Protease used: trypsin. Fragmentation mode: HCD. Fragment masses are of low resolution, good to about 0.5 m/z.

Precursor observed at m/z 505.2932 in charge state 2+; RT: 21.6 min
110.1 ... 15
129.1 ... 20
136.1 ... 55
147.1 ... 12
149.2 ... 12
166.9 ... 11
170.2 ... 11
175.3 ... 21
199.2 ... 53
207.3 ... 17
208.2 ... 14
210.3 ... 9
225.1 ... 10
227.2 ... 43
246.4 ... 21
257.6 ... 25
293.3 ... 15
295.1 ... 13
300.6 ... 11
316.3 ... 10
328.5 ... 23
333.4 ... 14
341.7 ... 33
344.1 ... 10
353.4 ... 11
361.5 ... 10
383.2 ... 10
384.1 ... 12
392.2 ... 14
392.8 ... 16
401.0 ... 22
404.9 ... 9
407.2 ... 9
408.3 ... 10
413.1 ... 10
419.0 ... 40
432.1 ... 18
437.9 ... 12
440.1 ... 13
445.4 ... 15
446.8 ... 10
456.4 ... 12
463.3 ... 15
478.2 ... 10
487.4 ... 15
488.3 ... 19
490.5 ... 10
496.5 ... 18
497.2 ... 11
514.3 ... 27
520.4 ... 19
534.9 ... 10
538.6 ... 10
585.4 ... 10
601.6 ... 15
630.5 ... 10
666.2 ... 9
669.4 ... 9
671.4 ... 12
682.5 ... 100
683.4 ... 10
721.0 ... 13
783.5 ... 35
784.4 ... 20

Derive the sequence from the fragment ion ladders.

The precursor at m/z 505.2932 with charge 2+ has a neutral mass of 1008.572 Da.

y series, read from the C-terminus, beginning at water plus a proton (19.018):
y1 175.3: +156.3 = R
y? 514.3: +339.0 = a gap (residues unknown)
y? 585.4: +71.1 = A
y? 682.5: +97.1 = P
y? 783.5: +101.0 = T
Subtracting the last y ion from MH+: 226.1 = a gap, perhaps E + P, or L/I + L/I

The b series is read from the N-terminus and starts from a proton (1.007):
b2 227.2: +226.2 = a gap, perhaps E + P, or L/I + L/I
b3 328.5: +101.3 = T

What the steps support is (226.2 Da)TPA(339.0 Da)R; they leave the rest open.

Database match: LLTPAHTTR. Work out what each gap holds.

The gap of 226.2 is LL, calculated 226.168.
The gap of 339.0 is HTT, calculated 339.154.
The peptide's calculated mass is 1008.572 Da.

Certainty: 0.99
Fragment matches:
y6	682.5
a2	199.2
b2	227.2
y7	783.5
y6^2+	341.7
y4	514.3
b3	328.5
y1	175.3
y7 M+1	784.4
immonium H	110.1
y6 M+1	683.4
y5	585.4